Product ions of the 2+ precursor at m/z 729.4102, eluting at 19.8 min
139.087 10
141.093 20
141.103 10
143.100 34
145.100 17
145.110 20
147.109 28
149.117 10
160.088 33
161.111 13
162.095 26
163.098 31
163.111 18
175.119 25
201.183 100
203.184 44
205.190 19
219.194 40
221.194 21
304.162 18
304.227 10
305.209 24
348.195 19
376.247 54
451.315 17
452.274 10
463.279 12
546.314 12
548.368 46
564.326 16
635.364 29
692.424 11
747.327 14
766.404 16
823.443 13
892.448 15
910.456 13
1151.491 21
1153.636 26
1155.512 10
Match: (itraq8)-ASTAMGSPK(itraq8) - 99%
Theoretical neutral mass: 1456.8169 Da | Precursor mass error: -7.6 ppm | Explained intensity: 29% | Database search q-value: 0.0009 | Source protein: Isoform 6 of Tenascin (TNC, P24821-6) | Residues: 1069-1077 | Observed mass: 1456.806 Da
Peak assignments: 451.32 y1, 548.37 y2, 692.42 y4, 376.25 b1, 463.28 b2, 564.33 b3, 635.36 b4, 766.40 b5, 910.46 b7, 546.31 b3-H2O, 892.45 b7-H2O, 305.21 whole tag

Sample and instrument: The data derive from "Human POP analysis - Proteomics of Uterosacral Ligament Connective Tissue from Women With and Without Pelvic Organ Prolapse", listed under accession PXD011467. The sample was taken from Homo sapiens. Conditions of this sample: material: uterosacral ligament connective tissue. For digestion, trypsin was used. Instrument of acquisition: Q Exactive.